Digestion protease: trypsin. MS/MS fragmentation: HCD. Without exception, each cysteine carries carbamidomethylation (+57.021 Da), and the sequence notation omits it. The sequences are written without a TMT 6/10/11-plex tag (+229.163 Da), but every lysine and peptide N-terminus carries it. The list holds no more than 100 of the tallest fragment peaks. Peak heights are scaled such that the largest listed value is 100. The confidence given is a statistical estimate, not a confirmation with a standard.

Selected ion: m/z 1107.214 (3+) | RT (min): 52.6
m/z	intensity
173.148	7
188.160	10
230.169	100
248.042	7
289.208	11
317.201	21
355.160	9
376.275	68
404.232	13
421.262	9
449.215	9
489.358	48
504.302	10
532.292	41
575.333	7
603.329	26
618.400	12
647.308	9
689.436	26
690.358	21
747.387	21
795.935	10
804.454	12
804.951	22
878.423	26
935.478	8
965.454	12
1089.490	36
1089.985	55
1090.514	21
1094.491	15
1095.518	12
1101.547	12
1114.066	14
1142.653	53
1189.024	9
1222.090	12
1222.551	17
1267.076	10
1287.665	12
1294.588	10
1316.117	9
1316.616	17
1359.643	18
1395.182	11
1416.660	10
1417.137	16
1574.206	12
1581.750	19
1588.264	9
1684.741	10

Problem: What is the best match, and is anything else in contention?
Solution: SSQASGMSEQASATCPPRDPEQVAELK
Confidence in the match: 0.99

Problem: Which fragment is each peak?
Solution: 376.28 = y1; 489.36 = y2; 618.40 = y3; 689.44 = y4; 1142.65 = y8; 804.45 = y12 2+; 317.20 = b1; 404.23 = b2; 532.29 = b3; 603.33 = b4; 690.36 = b5; 747.39 = b6; 878.42 = b7; 965.45 = b8; 1094.49 = b9; 1222.55 = b10; 1089.49 = b19 2+; 795.94 = y12-NH3 2+; 289.21 = a1; 504.30 = a3; 575.33 = a4; 1101.55 = precursor-NH3 3+; 355.16 = PEQ internal; 230.17 = cleaved tag; 804.95 = y12 2+ isotope; 1089.99 = b19 2+ isotope

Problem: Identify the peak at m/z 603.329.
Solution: Ion b4 is the peak at m/z 603.329: the first 4 residues (SSQA), charge 1+.

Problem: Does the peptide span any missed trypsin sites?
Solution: 1 missed, following R18.